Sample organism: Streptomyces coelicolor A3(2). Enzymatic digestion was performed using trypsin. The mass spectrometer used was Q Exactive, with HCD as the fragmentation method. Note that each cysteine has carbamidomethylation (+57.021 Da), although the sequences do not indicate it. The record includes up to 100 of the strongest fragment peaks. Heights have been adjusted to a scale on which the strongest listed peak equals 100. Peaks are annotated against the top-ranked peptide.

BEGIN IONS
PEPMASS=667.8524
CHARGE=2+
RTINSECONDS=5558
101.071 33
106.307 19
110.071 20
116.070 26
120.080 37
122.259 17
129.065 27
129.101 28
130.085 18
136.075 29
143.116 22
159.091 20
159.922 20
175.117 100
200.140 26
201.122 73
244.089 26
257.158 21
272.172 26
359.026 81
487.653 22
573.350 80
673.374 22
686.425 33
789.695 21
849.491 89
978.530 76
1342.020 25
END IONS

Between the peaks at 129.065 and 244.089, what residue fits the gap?
Here the gap is 115.024, a match for aspartate (D) with its residue mass of 115.027.

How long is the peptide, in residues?
Residues: 11.

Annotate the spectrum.
175.117 y1, 849.491 y6, 573.350 y4, 978.530 y7, 686.425 y5, 101.071 a2, 136.075 imm(Y), 129.065 b2, 244.089 b3, 257.158 y2-17, 159.091 imm(W)

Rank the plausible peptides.
GADLEYLWLVR (0.99)

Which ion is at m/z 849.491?
You are looking at y6 at m/z 849.491, which corresponds to the last 6 residues (YLWLVR), charge 1+.

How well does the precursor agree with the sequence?
Since the calculated m/z is 667.8588, the error works out to -9.6 ppm.